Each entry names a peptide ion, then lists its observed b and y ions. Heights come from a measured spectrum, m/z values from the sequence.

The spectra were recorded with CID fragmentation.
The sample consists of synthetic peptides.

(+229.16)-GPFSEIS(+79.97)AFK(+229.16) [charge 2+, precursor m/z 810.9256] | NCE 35
287.19 100 b1
376.28 619 y1
523.34 340 y2
531.31 190 b3
545.77 40 y7^2
594.38 909 y3
618.34 260 b4
619.31 110 y8^2
667.83 60 y9^2
747.39 999 b5
860.47 330 b6
874.46 110 y5
1003.51 30 y6
1027.47 30 b7
1090.54 80 y7
1098.51 30 b8
1237.61 100 y8
1245.58 230 b9
1334.66 90 y9

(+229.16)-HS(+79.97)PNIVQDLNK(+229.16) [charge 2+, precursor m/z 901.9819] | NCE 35
367.23 80 b1
376.28 110 y1
473.28 40 y6^2
490.32 50 y2
534.23 70 b2
586.85 30 y8^2
603.40 370 y3
631.28 20 b3
657.33 10 b9^2
714.35 749 b10^2
718.43 70 y4
745.32 40 b4
846.49 250 y5
858.41 80 b5
945.56 120 y6
957.48 50 b6
1058.64 50 y7
1085.53 40 b7
1172.68 20 y8
1200.56 190 b8
1269.74 999 y9
1313.65 20 b9
1427.69 20 b10
1436.73 40 y10

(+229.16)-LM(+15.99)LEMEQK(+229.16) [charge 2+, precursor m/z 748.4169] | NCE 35
343.25 656 b1
376.28 525 y1
382.71 20 y4^2
490.29 262 b2
503.78 40 y6^2
504.33 898 y2
577.29 20 y7^2
603.37 182 b3
633.38 424 y3
732.42 383 b4
764.42 999 y4
863.46 182 b5
893.46 565 y5
992.50 565 b6
1006.54 626 y6
1120.56 323 b7
1153.58 363 y7

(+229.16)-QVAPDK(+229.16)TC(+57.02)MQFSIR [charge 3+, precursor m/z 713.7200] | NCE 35
358.23 293 b1
375.24 17 y3
457.30 241 b2
522.30 34 y4
528.33 327 b3
549.34 86 b6^2
599.86 69 b7^2
625.39 17 b4
650.36 69 y5
679.88 138 b8^2
700.37 999 y9^2
740.41 586 b5
745.40 138 b9^2
757.89 34 y10^2
781.40 69 y6
806.41 482 y11^2
809.43 327 b10^2
841.93 431 y12^2
882.96 155 b11^2
891.47 517 y13^2
926.48 258 b12^2
941.43 69 y7
983.02 224 b13^2
1042.48 69 y8
1097.67 17 b6
1611.82 17 y11

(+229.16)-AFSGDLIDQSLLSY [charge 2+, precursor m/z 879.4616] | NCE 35
382.20 94 y3
448.28 62 b2
495.28 31 y4
582.31 62 y5
707.36 62 b5
710.37 31 y6
820.44 219 b6
825.40 312 y7
933.52 999 b7
938.48 62 y8
1048.55 187 b8
1176.61 312 b9
1263.64 187 b10
1376.73 468 b11
1489.81 62 b12

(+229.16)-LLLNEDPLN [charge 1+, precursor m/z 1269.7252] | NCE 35
456.34 50 b2
569.42 60 b3
683.47 60 b4
812.51 110 b5
927.53 999 b6
1024.59 90 b7
1137.67 290 b8

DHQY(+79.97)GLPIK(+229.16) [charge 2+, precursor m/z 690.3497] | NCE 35
253.09 100 b2
376.28 360 y1
381.15 60 b3
489.36 20 y2
564.31 150 y7^2
586.41 999 y3
624.18 120 b4
632.84 280 y8^2
681.20 599 b5
699.50 30 y4
756.52 180 y5
794.29 569 b6
891.34 10 b7
999.55 130 y6
1004.42 130 b8

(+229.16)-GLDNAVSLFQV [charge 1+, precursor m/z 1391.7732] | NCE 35
400.28 10 b2
515.30 370 b3
629.35 200 b4
700.38 370 b5
799.45 689 b6
886.48 440 b7
999.57 609 b8
1146.64 999 b9
1274.69 859 b10

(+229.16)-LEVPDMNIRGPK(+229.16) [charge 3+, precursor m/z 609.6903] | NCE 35
343.25 50 b1
376.28 50 y1
400.27 20 y5^2
457.29 10 y6^2
472.30 140 b2
473.33 90 y2
522.81 999 y7^2
530.35 150 y3
571.37 170 b3
580.33 10 y8^2
628.85 130 y9^2
649.36 40 b9^2
678.39 160 y10^2
686.45 20 y4
726.40 10 b11^2
742.91 130 y11^2
783.45 509 b5
799.54 90 y5
914.49 20 b6
1028.53 30 b7
1256.70 30 y9

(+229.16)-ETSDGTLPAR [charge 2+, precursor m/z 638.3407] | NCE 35
343.21 50 y3
359.21 90 b1
456.29 30 y4
460.26 40 b2
547.29 30 b3
557.34 10 y5
614.36 999 y6
662.32 859 b4
719.34 20 b5
729.39 30 y7
816.42 60 y8
820.39 130 b6
917.47 150 y9
933.47 260 b7
1030.53 10 b8
1101.56 80 b9

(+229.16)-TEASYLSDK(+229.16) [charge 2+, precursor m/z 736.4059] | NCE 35
331.22 140 b1
346.21 10 y4^2
376.28 969 y1
460.26 400 b2
491.30 100 y2
506.78 30 y7^2
531.30 210 b3
571.30 80 y8^2
578.33 320 y3
618.33 290 b4
691.42 340 y4
781.39 210 b5
854.48 190 y5
894.48 250 b6
941.51 270 y6
981.51 90 b7
1012.55 320 y7
1096.54 999 b8
1141.59 140 y8

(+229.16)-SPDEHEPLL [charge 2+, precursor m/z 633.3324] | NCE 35
245.19 40 y2
317.20 20 b1
342.24 350 y3
398.20 100 b5^2
462.72 400 b6^2
471.28 30 y4
511.24 290 b7^2
529.28 300 b3
567.79 689 b8^2
608.34 30 y5
658.32 80 b4
737.38 100 y6
795.38 180 b5
924.43 999 b6
949.46 10 y8

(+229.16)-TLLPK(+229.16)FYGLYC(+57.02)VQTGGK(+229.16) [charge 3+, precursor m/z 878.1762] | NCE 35
331.22 159 b1
376.28 143 y1
433.30 159 y2
444.30 380 b2
489.77 48 y7^2
490.32 571 y3
506.35 174 b5^2
557.39 666 b3
571.30 16 y8^2
579.89 301 b6^2
591.37 714 y4
656.35 32 y10^2
661.42 412 b7^2
689.93 428 b8^2
719.42 619 y5
737.88 63 y11^2
746.47 777 b9^2
811.42 48 y12^2
818.49 444 y6
828.00 936 b10^2
908.02 761 b11^2
957.55 444 b12^2
978.52 507 y7
990.04 48 y13^2
1011.70 48 b5
1021.58 602 b13^2
1038.57 999 y14^2
1072.10 254 b14^2
1095.11 222 y15^2
1100.62 159 b15^2
1129.13 95 b16^2
1141.59 460 y8
1151.66 174 y16^2
1158.77 63 b6
1254.67 111 y9
1311.69 317 y10
1321.83 63 b7
1378.85 48 b8
1474.76 111 y11
1491.93 79 b9
1621.82 79 y12
1655.00 79 b10
1815.03 32 b11
1914.10 32 b12

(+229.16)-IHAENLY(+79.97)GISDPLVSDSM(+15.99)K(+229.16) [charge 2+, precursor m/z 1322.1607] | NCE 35
376.28 30 y1
480.31 50 b2
523.31 10 y2
551.35 50 b3
610.34 190 y3
662.34 10 y10^2
680.39 100 b4
725.37 30 y4
794.44 130 b5
812.40 120 y5
907.52 100 b6
911.47 60 y6
925.45 20 y14^2
1024.55 20 y7
1061.01 10 b17^2
1082.51 20 y17^2
1121.61 999 y8
1134.53 20 b18^2
1150.55 110 b7
1207.57 70 b8
1236.63 80 y9
1407.69 30 b10
1436.75 20 y11
1493.77 50 y12
1522.71 949 b11
1732.85 30 b13
1736.80 30 y13
1831.92 80 b14
1849.89 20 y14
1963.93 20 y15